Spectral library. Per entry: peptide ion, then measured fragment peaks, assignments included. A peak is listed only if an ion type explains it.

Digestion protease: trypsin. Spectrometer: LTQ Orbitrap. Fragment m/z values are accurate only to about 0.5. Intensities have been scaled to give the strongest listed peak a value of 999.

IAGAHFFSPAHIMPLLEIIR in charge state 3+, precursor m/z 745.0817
530.45:34 y4
569.05:435 b11 2+
597.47:34 b6
618.10:106 y10 2+
625.56:999 b12 2+
641.26:112 y16 3+
643.40:39 y5
690.93:812 b13 2+
726.41:136 b7-H2O
727.41:55 b7-H2O isotope
853.67:754 y7
854.65:225 y7 isotope
892.42:118 y15 2+
961.32:211 y16 2+
984.75:401 y8
985.65:258 y8 isotope
999.57:78 b10
1000.54:59 b10 isotope
1097.78:191 y9
Estimated confidence: firm

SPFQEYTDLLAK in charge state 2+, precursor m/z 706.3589
331.36:84 y3
444.41:173 y4
460.36:189 b4
589.44:222 b5
614.20:680 y10 2+
660.63:145 y6
663.24:216 y11 2+
697.75:999 precursor-H2O 2+
823.57:559 y7
952.75:702 y8
968.41:129 b8
1080.69:372 y9
1081.80:174 y9 isotope
1194.70:88 b10
1227.60:194 y10
1265.90:181 b11
Estimated confidence: firm

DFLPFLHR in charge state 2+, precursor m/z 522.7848
175.15:59 y1
235.04:184 a2
263.04:351 b2
312.17:54 y2
335.47:335 y5 2+
358.27:31 b3-H2O
376.24:103 b3
391.99:264 y6 2+
425.21:48 y3
465.54:178 y7 2+
473.37:27 b4
513.88:428 precursor-H2O 2+
620.28:46 b5
669.46:999 y5
670.55:294 y5 isotope
733.55:43 b6
782.57:94 y6
Estimated confidence: firm

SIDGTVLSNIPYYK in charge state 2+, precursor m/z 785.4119
555.23:53 b6-H2O
570.41:999 y4
573.29:36 b6
668.27:57 b7-H2O
683.45:86 y5
685.45:41 y12 2+
686.42:43 b7
773.44:34 b8
776.61:308 precursor-H2O 2+
869.57:35 b9-H2O
884.61:192 y7
887.53:51 b9
982.38:307 b10-H2O
983.46:130 b10-H2O isotope
997.48:176 y8
1000.58:589 b10
1096.73:33 y9
1260.65:43 b12
1423.92:191 b13
Estimated confidence: firm

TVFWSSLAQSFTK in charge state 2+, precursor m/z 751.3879
482.45:430 y4
603.43:137 b5-H2O
651.47:161 y11 2+
681.48:368 y6
701.22:237 y12 2+
742.50:999 precursor-H2O 2+
794.42:125 y7
803.64:130 b7-H2O
821.50:131 b7
881.57:135 y8
892.31:157 b8
968.56:133 y9
1020.56:366 b9
1107.61:162 b10
1154.45:154 y10
1301.57:208 y11
1355.71:132 b12
Estimated confidence: firm